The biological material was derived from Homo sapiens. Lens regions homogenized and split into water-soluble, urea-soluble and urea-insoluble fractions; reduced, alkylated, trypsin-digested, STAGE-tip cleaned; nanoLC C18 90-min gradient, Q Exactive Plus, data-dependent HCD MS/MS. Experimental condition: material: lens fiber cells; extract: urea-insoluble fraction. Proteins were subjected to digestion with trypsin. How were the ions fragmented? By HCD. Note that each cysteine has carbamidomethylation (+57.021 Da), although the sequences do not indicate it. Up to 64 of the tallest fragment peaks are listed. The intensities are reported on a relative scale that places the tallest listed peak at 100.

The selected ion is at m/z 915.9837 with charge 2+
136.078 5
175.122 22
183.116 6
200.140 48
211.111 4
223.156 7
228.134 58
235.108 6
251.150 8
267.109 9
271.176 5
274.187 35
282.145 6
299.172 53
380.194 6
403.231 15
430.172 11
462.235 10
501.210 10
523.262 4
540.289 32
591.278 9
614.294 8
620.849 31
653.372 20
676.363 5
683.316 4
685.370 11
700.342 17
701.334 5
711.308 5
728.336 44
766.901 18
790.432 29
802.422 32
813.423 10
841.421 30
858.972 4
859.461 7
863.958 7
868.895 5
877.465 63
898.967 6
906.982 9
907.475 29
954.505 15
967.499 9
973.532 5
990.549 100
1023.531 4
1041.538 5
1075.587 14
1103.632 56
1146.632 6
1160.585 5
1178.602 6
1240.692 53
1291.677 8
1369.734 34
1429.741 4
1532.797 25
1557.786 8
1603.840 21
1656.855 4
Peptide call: NIAYEHILSHLHEVR
How sure: very high, 99%
PTMs: none | Protein's organism: Homo sapiens | Measured neutral mass: 1829.953 Da | Order taken from the database: none
Ions assigned: 175.122 (y1), 274.187 (y2), 403.231 (y3), 540.289 (y4), 653.372 (y5), 790.432 (y6), 877.465 (y7), 990.549 (y8), 1103.632 (y9), 1240.692 (y10), 620.849 (y10(2+)), 1369.734 (y11), 685.370 (y11(2+)), 1532.797 (y12), 766.901 (y12(2+)), 1603.840 (y13), 802.422 (y13(2+)), 858.972 (y14(2+)), 228.134 (b2), 299.172 (b3), 462.235 (b4), 591.278 (b5), 728.336 (b6), 841.421 (b7), 954.505 (b8), 1041.538 (b9), 1178.602 (b10), 1291.677 (b11), 1557.786 (b13), 1656.855 (b14), 523.262 (y4-NH3), 859.461 (y7-H2O), 676.363 (y11-H2O(2+)), 282.145 (b3-NH3), 711.308 (b6-NH3), 1023.531 (b9-H2O), 1160.585 (b10-H2O), 200.140 (a2), 271.176 (a3), 700.342 (a6), 813.423 (a7), 906.982 (precursor-H2O(2+)), 907.475 (precursor-NH3(2+)), 223.156 (internal HI-CO), 235.108 (internal AY), 251.150 (internal HI), 267.109 (internal EH), 380.194 (internal EHI), 430.172 (internal YEH), 501.210 (internal AYEH), 136.078 (immonium Y)